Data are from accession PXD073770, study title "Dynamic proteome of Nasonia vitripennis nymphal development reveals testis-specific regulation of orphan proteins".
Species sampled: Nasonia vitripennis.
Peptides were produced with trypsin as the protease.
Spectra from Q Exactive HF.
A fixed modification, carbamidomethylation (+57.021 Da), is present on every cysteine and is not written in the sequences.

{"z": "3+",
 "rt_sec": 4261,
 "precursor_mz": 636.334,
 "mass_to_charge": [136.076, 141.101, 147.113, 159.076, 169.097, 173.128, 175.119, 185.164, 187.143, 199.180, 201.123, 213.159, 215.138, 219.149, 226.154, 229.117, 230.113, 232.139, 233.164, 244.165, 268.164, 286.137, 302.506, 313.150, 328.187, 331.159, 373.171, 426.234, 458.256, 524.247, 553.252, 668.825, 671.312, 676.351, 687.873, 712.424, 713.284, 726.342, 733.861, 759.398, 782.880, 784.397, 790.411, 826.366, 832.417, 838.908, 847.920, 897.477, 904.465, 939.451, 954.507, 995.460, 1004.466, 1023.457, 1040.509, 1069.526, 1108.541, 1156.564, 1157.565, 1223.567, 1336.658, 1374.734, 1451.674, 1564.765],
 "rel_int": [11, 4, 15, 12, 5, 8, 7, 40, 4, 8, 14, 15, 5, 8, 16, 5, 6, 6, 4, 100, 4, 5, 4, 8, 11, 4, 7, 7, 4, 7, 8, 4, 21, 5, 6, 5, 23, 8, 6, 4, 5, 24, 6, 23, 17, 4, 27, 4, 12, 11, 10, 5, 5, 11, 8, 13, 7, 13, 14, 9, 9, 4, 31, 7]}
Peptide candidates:
1. VLDLDLFREDKGFDPK (confidence 90%)
Chemical formula: C87H135N21O27
Bonds covered: 7 of 15
Source protein: serine--tRNA ligase (100114394, A0A7M7G4X7)
Location: 2-17
Precursor neutral mass: 1905.980 Da
Peak assignments: 147.113 = y1+, 185.164 = a2+, 213.159 = b2+, 226.154 = y2-H2O+, 244.165 = y2+, 328.187 = b3+, 373.171 = int. EDK, 676.351 = y11++, 733.861 = y12++, 790.411 = y13++, 832.417 = b14++, 838.908 = y14-H2O++, 847.920 = y14++, 904.465 = y15++